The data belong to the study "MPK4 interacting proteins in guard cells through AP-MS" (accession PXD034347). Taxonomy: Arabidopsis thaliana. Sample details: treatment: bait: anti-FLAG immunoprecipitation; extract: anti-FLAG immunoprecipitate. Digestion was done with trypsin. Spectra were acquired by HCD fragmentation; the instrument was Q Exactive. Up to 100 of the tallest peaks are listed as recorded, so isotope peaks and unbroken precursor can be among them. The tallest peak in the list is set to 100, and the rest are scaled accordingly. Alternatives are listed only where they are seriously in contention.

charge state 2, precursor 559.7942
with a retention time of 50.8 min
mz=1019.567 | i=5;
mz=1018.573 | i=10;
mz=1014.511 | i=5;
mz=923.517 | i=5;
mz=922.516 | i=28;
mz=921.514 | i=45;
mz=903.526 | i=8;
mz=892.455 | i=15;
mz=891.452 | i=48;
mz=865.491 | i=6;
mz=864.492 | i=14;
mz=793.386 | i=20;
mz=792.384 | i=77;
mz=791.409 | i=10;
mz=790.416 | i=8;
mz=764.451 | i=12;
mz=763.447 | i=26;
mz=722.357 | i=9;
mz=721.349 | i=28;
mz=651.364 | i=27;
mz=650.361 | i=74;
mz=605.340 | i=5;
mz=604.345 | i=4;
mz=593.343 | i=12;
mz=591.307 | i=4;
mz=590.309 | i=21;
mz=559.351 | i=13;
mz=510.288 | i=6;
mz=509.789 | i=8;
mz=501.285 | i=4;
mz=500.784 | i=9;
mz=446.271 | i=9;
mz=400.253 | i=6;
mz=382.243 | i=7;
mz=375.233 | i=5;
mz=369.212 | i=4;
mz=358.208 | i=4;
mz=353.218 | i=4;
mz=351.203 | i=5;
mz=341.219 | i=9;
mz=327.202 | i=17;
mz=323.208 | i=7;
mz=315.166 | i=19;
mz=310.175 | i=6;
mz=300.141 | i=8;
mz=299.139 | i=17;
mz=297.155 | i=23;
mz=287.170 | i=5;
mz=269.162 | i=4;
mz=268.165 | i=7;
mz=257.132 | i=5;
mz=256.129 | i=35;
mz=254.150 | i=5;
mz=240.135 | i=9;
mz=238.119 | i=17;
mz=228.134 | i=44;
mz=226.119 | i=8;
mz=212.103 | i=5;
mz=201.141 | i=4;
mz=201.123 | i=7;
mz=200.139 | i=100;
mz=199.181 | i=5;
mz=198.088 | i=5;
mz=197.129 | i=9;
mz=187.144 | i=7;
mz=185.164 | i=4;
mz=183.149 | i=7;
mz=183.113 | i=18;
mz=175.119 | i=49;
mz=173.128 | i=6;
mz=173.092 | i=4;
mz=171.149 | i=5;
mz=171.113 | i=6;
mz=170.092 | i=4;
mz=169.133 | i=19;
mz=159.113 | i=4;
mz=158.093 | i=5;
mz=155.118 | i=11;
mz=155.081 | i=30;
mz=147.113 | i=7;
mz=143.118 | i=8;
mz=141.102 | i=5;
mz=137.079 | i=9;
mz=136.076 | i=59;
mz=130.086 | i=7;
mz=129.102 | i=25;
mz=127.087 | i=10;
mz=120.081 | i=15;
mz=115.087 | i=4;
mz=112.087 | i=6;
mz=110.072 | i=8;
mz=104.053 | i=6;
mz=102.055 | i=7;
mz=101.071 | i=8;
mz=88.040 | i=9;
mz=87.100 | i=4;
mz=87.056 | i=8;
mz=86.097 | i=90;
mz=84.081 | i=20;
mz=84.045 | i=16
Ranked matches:
#1 NLVAMGC[+71.0371]LAR: 0.70
Marked peaks: 175.119: y1; 590.309: y5; 721.349: y6; 792.384: y7; 891.452: y8; 228.134: b2; 327.202: b3; 158.093: y1-NH3; 310.175: b3-NH3; 87.056: a1; 200.139: a2; 86.097: imm L/I; 104.053: imm M; 112.087: imm R-NH3; 87.100: imm L/I+i; 201.141: a2+i; 722.357: y6+i; 793.386: y7+i; 892.455: y8+i